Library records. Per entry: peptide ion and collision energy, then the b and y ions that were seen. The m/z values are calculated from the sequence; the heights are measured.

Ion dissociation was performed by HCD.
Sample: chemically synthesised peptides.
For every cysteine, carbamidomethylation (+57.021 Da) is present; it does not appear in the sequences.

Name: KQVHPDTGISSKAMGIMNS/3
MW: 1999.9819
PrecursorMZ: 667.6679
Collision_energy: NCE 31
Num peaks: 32
106.05 18 y1
220.09 77 y2
247.15 2 b4^2
257.16 3 b2
351.13 19 y3
353.19 21 b6^2
356.23 14 b3
403.71 8 b7^2
432.22 27 b8^2
488.76 21 b9^2
493.29 100 b4
521.24 2 y5
532.28 11 b10^2
575.80 6 b11^2
590.34 2 b5
639.84 9 b12^2
652.28 2 y6
675.36 33 b13^2
705.37 14 b6
740.88 15 b14^2
769.39 26 b15^2
806.42 12 b7
825.94 60 b16^2
851.41 3 y8
863.44 21 b8
891.46 29 b17^2
938.44 4 y9
976.52 18 b9
1025.48 10 y10
1063.55 7 b10
1150.59 8 b11
1278.68 3 b12

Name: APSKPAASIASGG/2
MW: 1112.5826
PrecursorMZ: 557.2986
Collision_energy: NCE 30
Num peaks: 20
133.06 60 y2
169.10 17 b2
220.09 100 y3
256.13 5 b3
291.13 30 y4
355.70 7 b8^2
384.22 17 b4
412.24 30 b9^2
447.76 25 b10^2
481.28 3 b5
491.27 15 b11^2
521.78 7 y12^2
552.31 9 b6
623.35 17 b7
710.38 50 b8
730.37 7 y9
823.47 59 b9
894.50 61 b10
945.50 10 y11
981.54 8 b11

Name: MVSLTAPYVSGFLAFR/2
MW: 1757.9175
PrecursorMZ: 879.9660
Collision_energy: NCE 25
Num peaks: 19
231.12 6 b2
318.15 6 b3
322.19 1 y2
393.22 2 y3
431.23 2 b4
506.31 2 y4
532.28 6 b5
578.81 5 y10^2
603.32 10 b6
614.33 3 y11^2
710.40 3 y6
797.43 9 y7
896.50 3 y8
1059.56 2 y9
1156.61 100 y10
1227.65 23 y11
1328.70 16 y12
1441.78 2 y13
1528.82 4 y14

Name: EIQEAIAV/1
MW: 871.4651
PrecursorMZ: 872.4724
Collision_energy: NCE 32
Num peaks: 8
189.12 3 y2
243.13 14 b2
302.21 2 y3
371.19 48 b3
500.24 57 b4
571.27 100 b5
684.36 19 b6
755.39 6 b7

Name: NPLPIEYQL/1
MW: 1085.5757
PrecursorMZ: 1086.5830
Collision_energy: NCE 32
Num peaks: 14
212.10 44 b2
260.16 15 y2
325.19 100 b3
422.24 21 b4
423.22 16 y3
535.32 15 b5
552.27 5 y4
664.37 18 b6
665.35 2 y5
762.40 100 y6
827.43 10 b7
875.49 10 y7
955.49 6 b8
972.54 7 y8

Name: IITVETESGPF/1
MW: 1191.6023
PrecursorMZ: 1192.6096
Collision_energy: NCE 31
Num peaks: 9
227.18 31 b2
263.14 100 y2
320.16 29 y3
328.22 55 b3
407.19 23 y4
427.29 16 b4
536.24 10 y5
556.33 17 b5
657.38 11 b6

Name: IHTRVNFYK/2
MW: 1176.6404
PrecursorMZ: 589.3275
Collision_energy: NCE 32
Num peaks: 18
147.11 66 y1
251.15 56 b2
310.18 45 y2
352.20 7 b3
361.21 30 b6^2
434.74 56 b7^2
457.24 9 y3
464.26 3 y7^2
508.30 7 b4
516.27 17 b8^2
532.79 100 y8^2
571.29 9 y4
607.37 4 b5
721.41 30 b6
826.46 6 y6
868.48 73 b7
927.50 74 y7
1031.54 41 b8

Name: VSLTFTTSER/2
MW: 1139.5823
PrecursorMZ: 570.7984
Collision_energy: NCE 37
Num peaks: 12
175.12 28 y1
187.11 29 b2
300.19 2 b3
304.16 4 y2
391.19 11 y3
401.24 4 b4
492.24 26 y4
593.29 71 y5
740.36 90 y6
841.41 100 y7
954.49 32 y8
1041.52 35 y9